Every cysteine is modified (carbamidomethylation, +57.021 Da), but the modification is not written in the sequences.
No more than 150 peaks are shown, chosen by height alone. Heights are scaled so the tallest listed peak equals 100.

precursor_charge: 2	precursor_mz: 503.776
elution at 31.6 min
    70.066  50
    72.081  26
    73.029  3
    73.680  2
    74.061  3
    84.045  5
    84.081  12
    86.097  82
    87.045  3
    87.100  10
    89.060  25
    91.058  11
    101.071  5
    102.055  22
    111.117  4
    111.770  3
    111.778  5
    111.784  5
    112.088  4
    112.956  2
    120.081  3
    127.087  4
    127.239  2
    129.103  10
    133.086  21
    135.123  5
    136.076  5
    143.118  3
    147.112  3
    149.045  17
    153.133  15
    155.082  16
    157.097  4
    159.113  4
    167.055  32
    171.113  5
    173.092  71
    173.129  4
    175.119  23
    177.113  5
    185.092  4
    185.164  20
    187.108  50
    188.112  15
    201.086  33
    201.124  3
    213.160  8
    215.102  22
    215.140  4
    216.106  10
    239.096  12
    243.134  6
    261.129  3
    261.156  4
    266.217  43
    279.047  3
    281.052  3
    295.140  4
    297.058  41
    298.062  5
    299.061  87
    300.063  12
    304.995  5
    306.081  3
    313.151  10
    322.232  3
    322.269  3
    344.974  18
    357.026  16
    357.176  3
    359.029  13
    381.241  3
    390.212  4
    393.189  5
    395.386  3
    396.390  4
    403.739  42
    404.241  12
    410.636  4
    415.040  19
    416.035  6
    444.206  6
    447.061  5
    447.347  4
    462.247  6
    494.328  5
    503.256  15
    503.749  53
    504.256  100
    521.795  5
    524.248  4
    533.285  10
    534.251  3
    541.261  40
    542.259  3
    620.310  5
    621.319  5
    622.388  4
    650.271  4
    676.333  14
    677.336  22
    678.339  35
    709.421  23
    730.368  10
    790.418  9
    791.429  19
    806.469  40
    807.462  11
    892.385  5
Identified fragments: 153.133 y1, 266.217 y2, 381.241 y3, 494.328 y4, 622.388 y5, 709.421 y6, 806.469 y7, 403.739 y7^2+, 201.086 b2, 135.123 y1-H2O, 173.092 a2, 295.140 int PSQ-H2O, 313.151 int PSQ, 357.176 int QLD, 444.206 int SQLD, 541.261 int PSQLD, 70.066 imm(P), 84.045 imm(E-H2O), 86.097 imm(L/I), 101.071 imm(Q), 102.055 imm(E), 87.100 imm(L/I) isotope, 404.241 y7^2+ isotope, 542.259 int PSQLD isotope
Sequence: AEPSQLDIK[Label:13C(6)], 99%
Modifications: a heavy SILAC label on K9; Molecular formula: C37[13C]6H73N11O16; Calculated monoisotopic mass: 1005.5438 Da; Bonds covered: 7 of 8; Protein's organism: Mus musculus

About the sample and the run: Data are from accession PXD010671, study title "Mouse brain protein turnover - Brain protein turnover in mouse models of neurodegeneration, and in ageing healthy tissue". The sample was taken from Mus musculus. Proteolytic enzyme: trypsin. Spectra were recorded on Q Exactive using HCD fragmentation.